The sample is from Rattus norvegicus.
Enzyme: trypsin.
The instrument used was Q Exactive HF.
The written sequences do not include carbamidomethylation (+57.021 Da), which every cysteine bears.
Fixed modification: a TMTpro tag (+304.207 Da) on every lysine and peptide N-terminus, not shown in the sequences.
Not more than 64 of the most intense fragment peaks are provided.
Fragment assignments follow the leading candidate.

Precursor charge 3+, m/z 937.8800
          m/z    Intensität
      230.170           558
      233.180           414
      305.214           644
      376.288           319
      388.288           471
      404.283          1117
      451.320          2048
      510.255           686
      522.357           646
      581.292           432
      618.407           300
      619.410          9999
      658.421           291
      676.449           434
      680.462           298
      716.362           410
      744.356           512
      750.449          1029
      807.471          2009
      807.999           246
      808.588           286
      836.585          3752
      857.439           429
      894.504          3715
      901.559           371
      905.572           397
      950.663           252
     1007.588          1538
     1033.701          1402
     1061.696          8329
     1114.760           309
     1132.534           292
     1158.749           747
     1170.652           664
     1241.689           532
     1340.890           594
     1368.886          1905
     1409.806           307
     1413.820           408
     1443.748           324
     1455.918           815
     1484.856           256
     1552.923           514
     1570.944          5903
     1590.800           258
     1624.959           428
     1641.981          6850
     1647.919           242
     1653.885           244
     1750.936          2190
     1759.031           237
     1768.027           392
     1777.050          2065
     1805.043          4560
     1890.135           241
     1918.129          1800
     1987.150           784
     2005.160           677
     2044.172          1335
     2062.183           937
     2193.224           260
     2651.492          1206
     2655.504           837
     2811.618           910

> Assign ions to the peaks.
- y1+, 451.320
- y2+, 522.357
- y3+, 619.410
- y4+, 750.449
- y5+, 807.471
- y6+, 894.504
- y7+, 1007.588
- y8+, 1170.652
- y9+, 1241.689
- y11+, 1443.748
- y13+, 1653.885
- y14+, 1750.936
- b1+, 404.283
- b2+, 836.585
- b4+, 1061.696
- b5+, 1158.749
- b7+, 1368.886
- b8+, 1455.918
- b9+, 1570.944
- b10+, 1641.981
- b11+, 1805.043
- b12+, 1918.129
- b13+, 2005.160
- b14+, 2062.183
- b15+, 2193.224
- b9-H2O+, 1552.923
- b10-NH3+, 1624.959
- b13-H2O+, 1987.150
- b14-H2O+, 2044.172
- a1+, 376.288
- a2+, 808.588
- a4+, 1033.701
- a7+, 1340.890
- a11+, 1777.050
- a12+, 1890.135
- precursor+, 2811.618
- internal PPLSD, 510.255
- internal PPLSDA, 581.292
- internal KPQ, 658.421
- tag ion, 305.214

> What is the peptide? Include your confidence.
- VKPQPPLSDAYLSGMPAK, near certain

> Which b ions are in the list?
b1, b2, b4, b5, b7, b8, b9, b10, b11, b12, b13, b14 and b15.

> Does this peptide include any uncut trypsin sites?
No.

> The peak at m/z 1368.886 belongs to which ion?
The signal at m/z 1368.886 corresponds to b7+, namely the first 7 residues (VKPQPPL), charge 1+.